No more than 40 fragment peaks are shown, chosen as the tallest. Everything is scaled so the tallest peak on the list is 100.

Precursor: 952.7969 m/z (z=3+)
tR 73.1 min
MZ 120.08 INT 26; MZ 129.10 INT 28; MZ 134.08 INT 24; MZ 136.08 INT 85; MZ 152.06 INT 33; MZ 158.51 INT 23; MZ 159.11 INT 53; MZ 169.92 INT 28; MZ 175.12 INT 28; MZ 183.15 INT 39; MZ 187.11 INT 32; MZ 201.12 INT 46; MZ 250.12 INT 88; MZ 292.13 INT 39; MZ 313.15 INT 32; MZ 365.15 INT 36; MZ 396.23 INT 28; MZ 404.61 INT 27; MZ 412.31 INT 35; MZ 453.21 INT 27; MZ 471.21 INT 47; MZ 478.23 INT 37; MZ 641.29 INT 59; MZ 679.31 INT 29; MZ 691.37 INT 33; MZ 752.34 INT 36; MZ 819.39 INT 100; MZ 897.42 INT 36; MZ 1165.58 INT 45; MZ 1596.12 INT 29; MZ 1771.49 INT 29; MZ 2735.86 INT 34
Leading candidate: SVGSSALVGYAATDIDANGPLQQYLDCK 60%
Measured neutral mass: 2855.369 Da
Assigned peaks:
129.10 y_1-H2O
136.08 imm. Y
159.11 a_2
187.11 b_2
250.12 y_2
292.13 int. QY
313.15 b_4-H2O
365.15 y_3
396.23 int. GPLQ
471.21 b_6-H2O
478.23 y_4
641.29 y_5
752.34 y_6-NH3
897.42 y_7

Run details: Protease: trypsin. Acquisition instrument: Q Exactive HF.